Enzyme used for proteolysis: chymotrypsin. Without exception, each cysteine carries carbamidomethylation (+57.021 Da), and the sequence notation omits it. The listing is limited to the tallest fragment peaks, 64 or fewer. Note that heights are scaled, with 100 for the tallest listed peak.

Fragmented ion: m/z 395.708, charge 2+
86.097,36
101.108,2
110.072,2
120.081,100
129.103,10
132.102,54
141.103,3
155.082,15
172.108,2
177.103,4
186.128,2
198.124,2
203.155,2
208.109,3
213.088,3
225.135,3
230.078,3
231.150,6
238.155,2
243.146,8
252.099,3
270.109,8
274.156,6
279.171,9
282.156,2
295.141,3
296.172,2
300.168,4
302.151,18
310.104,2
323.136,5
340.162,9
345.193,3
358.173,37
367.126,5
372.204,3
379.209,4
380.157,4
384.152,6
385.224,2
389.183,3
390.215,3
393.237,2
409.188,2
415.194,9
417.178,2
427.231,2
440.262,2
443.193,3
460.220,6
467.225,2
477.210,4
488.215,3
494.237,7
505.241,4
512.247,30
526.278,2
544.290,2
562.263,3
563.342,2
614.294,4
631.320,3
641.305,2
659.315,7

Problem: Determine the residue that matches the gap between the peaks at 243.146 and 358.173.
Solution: gap=115.027; residue=aspartate (D); residue mass=115.027

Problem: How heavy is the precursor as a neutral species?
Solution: 789.401 Da; that is (m/z − 1.00728) times 2.

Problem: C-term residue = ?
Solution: Leucine or isoleucine, i.e. L/I.

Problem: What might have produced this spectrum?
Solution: KNDPGFL - probable, 95%

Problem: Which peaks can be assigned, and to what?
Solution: 132.102 (y1); 279.171 (y2); 243.146 (b2); 358.173 (b3); 512.247 (b5); 659.315 (b6); 225.135 (b2-H2O); 340.162 (b3-H2O); 494.237 (b5-H2O); 641.305 (b6-H2O); 101.108 (a1); 631.320 (a6); 155.082 (internal PG); 213.088 (internal DP); 230.078 (internal ND); 270.109 (internal DPG); 302.151 (internal PGF); 384.152 (internal NDPG); 417.178 (internal DPGF); 86.097 (imm. L/I); 120.081 (imm. F)

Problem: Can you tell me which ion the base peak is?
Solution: At m/z 120.081: imm. F, corresponding to the immonium ion of phenylalanine.

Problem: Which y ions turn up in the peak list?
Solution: y1 and y2.